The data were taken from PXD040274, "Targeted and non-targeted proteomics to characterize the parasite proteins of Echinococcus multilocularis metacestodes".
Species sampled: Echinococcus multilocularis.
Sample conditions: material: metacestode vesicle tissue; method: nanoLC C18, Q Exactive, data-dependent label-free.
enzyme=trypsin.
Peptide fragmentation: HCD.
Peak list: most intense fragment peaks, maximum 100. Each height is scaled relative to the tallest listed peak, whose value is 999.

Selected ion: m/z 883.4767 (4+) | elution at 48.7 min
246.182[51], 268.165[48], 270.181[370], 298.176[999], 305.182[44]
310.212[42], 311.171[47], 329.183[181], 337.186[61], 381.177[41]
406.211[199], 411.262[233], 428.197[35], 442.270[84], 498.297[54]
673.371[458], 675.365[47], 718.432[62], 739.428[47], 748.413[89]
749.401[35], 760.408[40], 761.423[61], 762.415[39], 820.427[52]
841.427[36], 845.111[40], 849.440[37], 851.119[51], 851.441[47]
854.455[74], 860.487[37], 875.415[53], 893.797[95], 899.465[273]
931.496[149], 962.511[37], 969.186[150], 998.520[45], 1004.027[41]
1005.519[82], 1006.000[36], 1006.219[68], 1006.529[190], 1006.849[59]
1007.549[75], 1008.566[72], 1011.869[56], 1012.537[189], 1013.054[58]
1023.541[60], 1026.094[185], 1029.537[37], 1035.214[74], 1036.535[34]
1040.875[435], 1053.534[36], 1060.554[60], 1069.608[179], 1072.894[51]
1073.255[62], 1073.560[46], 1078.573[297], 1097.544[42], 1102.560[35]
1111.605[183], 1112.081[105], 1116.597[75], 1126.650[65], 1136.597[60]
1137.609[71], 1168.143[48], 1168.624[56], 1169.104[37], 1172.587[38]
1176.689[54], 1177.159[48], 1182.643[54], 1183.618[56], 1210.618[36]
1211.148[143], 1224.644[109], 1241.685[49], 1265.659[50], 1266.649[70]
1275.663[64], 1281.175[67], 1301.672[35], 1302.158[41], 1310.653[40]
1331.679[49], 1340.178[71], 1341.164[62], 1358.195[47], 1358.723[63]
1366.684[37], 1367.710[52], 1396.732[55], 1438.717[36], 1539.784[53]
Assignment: [+42.0106]-AALLSQLLEEGPKDTSKPDRLDIVPEPGIC[+57.0215]VK
Est. probability: 99%
Explained intensity: 60%
Bond coverage: 18 of 31
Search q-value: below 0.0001
From protein: PIH1 domain-containing protein 1 (EmuJ_000425000, A0A068XX97)
Protein positions: 2-33
Organism: Echinococcus multilocularis
Residues whose order the peaks leave open: A1-L3, P12-D14, T15-K17, P18-D19, R20-D22, P25-E26, P27-I29, V31-K32
Fragment assignments:
246.182: y2
268.165: internal PGI
270.181: a3
298.176: b3
310.212: internal IVP
311.171: internal LSQ-H2O
329.183: internal LSQ
337.186: y6++
381.177: internal PEPG
406.211: y3
411.262: b4
428.197: internal PGIC[+57.0215]
498.297: b5
673.371: y6
675.365: y18+++
739.428: b7
748.413: y13++
845.111: b23+++
854.455: y15++
893.797: y24+++
899.465: y8
931.496: y25+++
969.186: y26+++
998.520: y9
1004.027: y18-NH3++
1011.869: y27+++
1012.537: y18++
1040.875: y28+++
1078.573: y29+++
1111.605: y10
1182.643: y21++
1210.618: b22++
1211.148: y22++
1266.649: y23-H2O++
1275.663: y23++
1331.679: y24-NH3++
1340.178: y24++
1396.732: y25++